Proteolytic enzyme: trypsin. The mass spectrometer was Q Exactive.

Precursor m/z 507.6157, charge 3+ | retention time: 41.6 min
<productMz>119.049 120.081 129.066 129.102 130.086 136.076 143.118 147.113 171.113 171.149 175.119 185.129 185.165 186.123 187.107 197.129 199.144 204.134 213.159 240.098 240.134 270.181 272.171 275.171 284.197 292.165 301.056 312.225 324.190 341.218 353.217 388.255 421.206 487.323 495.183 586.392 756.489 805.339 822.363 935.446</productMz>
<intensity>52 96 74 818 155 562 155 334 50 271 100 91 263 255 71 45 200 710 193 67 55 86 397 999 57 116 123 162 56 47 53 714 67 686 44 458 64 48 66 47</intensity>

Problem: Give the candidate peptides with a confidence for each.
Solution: YKEQDTGLVVLAGK - near certain

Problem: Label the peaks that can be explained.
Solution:
ion	m/z
internal AG	129.066
y1-H2O	129.102
y1-NH3	130.086
imm(Y)	136.076
internal GL-CO	143.118
y1	147.113
internal GL	171.113
internal VV-CO	171.149
internal LA	185.129
internal LV-CO	185.165
y2-H2O	186.123
y2-NH3	187.107
internal VV	199.144
y2	204.134
internal LV	213.159
internal GLV	270.181
y3	275.171
internal VLA	284.197
b2	292.165
internal LVV	312.225
internal VLAG	341.218
y4	388.255
b3	421.206
y5	487.323
y6	586.392
b7-NH3	805.339
b7	822.363
b8	935.446